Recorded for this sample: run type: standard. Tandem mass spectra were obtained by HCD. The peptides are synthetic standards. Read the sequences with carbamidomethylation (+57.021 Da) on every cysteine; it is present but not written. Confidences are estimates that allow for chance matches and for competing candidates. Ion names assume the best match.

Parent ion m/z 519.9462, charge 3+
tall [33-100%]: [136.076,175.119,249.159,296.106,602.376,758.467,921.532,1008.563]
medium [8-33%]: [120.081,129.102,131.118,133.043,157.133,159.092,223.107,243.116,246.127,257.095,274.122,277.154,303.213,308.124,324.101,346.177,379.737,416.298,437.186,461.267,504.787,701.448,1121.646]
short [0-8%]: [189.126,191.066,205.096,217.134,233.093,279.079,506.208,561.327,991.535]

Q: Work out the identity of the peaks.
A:
133.043  imm(C(cam))
136.076  imm(Y)
159.092  imm(W)
175.119  y1
246.127  a2
249.159  int. YL-CO
274.122  b2
277.154  int. YL
296.106  int. CY-CO
303.213  y2
308.124  int. SYG
324.101  int. CY
379.737  y6++
416.298  y3
437.186  b3
461.267  y7++
504.787  y8++
561.327  y9++
602.376  y4
701.448  y5
758.467  y6
921.532  y7
991.535  y8-NH3
1008.563  y8
1121.646  y9

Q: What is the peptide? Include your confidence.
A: ICYLSYGVWLKR, confident

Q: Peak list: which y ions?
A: y1, y2, y3, y4, y5, y6, y7, y8 and y9.

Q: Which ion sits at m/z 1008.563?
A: The peak at m/z 1008.563 is y8: the last 8 residues (SYGVWLKR), charge 1+.